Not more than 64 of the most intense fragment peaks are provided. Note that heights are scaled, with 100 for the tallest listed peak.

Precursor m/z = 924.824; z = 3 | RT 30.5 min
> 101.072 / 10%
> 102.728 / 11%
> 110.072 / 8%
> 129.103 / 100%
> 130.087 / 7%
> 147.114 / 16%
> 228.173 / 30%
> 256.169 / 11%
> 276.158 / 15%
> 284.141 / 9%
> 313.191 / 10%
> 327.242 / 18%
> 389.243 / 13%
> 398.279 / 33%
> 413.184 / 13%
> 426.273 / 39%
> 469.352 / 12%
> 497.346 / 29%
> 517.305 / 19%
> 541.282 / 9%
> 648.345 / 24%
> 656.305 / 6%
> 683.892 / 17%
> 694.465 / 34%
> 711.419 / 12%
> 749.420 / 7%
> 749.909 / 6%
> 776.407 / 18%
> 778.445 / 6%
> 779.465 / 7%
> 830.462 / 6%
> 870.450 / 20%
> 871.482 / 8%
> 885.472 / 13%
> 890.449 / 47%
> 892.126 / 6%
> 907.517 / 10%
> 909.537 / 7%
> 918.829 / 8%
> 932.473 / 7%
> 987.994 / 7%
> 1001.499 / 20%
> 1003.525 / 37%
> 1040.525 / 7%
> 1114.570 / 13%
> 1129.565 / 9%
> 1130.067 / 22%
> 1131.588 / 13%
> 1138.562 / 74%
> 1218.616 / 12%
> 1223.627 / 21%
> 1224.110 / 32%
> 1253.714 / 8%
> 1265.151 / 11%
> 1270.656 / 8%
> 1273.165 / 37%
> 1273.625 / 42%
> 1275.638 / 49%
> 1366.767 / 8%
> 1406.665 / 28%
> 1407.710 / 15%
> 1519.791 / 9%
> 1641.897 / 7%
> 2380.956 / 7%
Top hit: VKVGLPWEKDTLMGSQINQMQLEK (0.99)
Mods: none
Formula: C122H202N32O37S2
Theoretical neutral mass: 2771.4350 Da
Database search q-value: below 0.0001
Protein: Aldehyde dehydrogenase B (DEACI_0771, A0A8S0WW96)
Position in protein: 313-336
Measured neutral mass: 2771.450 Da
Annotated peaks:
> 101.072 / 10% [imm(Q)]
> 102.728 / 11% [?]
> 110.072 / 8% [?]
> 129.103 / 100% [y1-H2O]
> 130.087 / 7% [y1-NH3]
> 147.114 / 16% [y1]
> 228.173 / 30% [b2]
> 256.169 / 11% [?]
> 276.158 / 15% [y2]
> 284.141 / 9% [int. PW]
> 313.191 / 10% [?]
> 327.242 / 18% [b3]
> 389.243 / 13% [y3]
> 398.279 / 33% [int. KVGL]
> 413.184 / 13% [int. PWE]
> 426.273 / 39% [?]
> 469.352 / 12% [a5]
> 497.346 / 29% [b5]
> 517.305 / 19% [y4]
> 541.282 / 9% [int. PWEK]
> 648.345 / 24% [y5]
> 656.305 / 6% [int. PWEKD]
> 683.892 / 17% [b12²⁺]
> 694.465 / 34% [?]
> 711.419 / 12% [?]
> 749.420 / 7% [b13²⁺]
> 749.909 / 6% [?]
> 776.407 / 18% [y6]
> 778.445 / 6% [?]
> 779.465 / 7% [?]
> 830.462 / 6% [?]
> 870.450 / 20% [?]
> 871.482 / 8% [?]
> 885.472 / 13% [b16²⁺]
> 890.449 / 47% [y7]
> 892.126 / 6% [?]
> 907.517 / 10% [?]
> 909.537 / 7% [b8]
> 918.829 / 8% [p-H2O³⁺]
> 932.473 / 7% [y16²⁺]
> 987.994 / 7% [y17-H2O²⁺]
> 1001.499 / 20% [?]
> 1003.525 / 37% [y8]
> 1040.525 / 7% [?]
> 1114.570 / 13% [y9-NH3]
> 1129.565 / 9% [y19-H2O²⁺]
> 1130.067 / 22% [y19-NH3²⁺]
> 1131.588 / 13% [y9]
> 1138.562 / 74% [y19²⁺]
> 1218.616 / 12% [y10]
> 1223.627 / 21% [y21²⁺]
> 1224.110 / 32% [?]
> 1253.714 / 8% [b11]
> 1265.151 / 11% [?]
> 1270.656 / 8% [?]
> 1273.165 / 37% [y22²⁺]
> 1273.625 / 42% [?]
> 1275.638 / 49% [y11]
> 1366.767 / 8% [b12]
> 1406.665 / 28% [y12]
> 1407.710 / 15% [?]
> 1519.791 / 9% [y13]
> 1641.897 / 7% [b15]
> 2380.956 / 7% [?]

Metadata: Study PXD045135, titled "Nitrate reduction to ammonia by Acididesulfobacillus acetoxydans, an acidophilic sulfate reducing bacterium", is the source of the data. The sample was taken from Acididesulfobacillus acetoxydans. Sample conditions: strain: DSM 29876; material: cells; medium: anoxic basal medium with glycerol and yeast extract; time: mid-exponential phase; treatment: nitrate as electron acceptor (20 mM nitrate). The digesting enzyme was trypsin. Tandem mass spectra were obtained on Orbitrap Exploris 480 by means of HCD fragmentation.